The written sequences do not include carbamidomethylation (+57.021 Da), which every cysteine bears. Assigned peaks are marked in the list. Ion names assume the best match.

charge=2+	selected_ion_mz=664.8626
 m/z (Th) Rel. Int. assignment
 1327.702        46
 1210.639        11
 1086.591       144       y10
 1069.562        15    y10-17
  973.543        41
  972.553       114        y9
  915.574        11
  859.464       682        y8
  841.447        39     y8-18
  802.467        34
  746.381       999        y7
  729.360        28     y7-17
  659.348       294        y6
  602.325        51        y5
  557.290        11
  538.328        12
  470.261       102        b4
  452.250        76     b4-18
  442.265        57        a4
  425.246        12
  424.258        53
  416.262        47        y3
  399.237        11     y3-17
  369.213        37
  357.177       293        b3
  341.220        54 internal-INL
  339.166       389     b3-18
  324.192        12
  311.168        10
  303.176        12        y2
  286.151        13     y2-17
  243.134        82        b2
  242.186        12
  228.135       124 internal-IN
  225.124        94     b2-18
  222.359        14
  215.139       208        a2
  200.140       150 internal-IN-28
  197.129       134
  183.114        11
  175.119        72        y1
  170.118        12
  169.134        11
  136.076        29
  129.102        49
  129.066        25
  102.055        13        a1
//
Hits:
1. EINLLSGGELQR 99%
Mods: none
Calculated mass: 1327.7096 Da
Precursor error: +0.8 ppm
Explained intensity: 88%
Backbone bonds with an ion: 9 of 11
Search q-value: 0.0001
Protein: Translation initiation factor RLI1 (BJF96_g2267, A0A2J8FH01)
Protein's organism: Verticillium dahliae
Precursor neutral mass: 1327.711 Da
Order not fixed by the main ion series: E1-I2, G8-E9

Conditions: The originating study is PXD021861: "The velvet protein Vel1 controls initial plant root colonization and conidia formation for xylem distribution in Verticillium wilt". The sample was prepared from Verticillium dahliae JR2. Conditions of this sample: strain: JR2; material: mycelium; medium: potato dextrose medium; time: 72 h growth; extract: GFP-Trap affinity pull-down. The sample was digested using trypsin. Acquisition was done on Q Exactive HF. The peak lists were processed by MaxQuant, which moves fragments of known charge to their 1+ m/z.